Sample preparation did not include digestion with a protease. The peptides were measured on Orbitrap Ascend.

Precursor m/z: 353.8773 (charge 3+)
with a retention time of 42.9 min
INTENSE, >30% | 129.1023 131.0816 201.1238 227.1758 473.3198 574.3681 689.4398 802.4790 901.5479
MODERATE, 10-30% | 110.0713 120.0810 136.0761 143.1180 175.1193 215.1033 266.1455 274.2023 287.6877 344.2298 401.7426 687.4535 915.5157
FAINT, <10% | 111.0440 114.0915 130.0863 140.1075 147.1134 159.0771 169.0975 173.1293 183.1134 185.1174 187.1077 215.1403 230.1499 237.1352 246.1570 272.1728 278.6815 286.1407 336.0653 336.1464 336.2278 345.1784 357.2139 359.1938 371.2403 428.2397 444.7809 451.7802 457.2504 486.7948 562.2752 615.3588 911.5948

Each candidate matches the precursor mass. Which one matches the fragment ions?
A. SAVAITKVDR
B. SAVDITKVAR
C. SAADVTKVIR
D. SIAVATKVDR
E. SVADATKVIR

SAVDITKVAR, choice B.

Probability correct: 0.99
Peak identities: y5 (574.37) | y7 (802.48) | a2 (131.08) | y4 (473.32) | y8 (901.55) | y6 (687.45) | y7(2+) (401.74) | y1 (175.12) | internal VD (215.10) | y5(2+) (287.69) | y6(2+) (344.23) | a3 (230.15) | y2 (246.16) | y9(2+) (486.79) | b2 (159.08) | internal VD-CO (187.11) | internal AVD (286.14) | y5-H2O(2+) (278.68) | internal IT (215.14)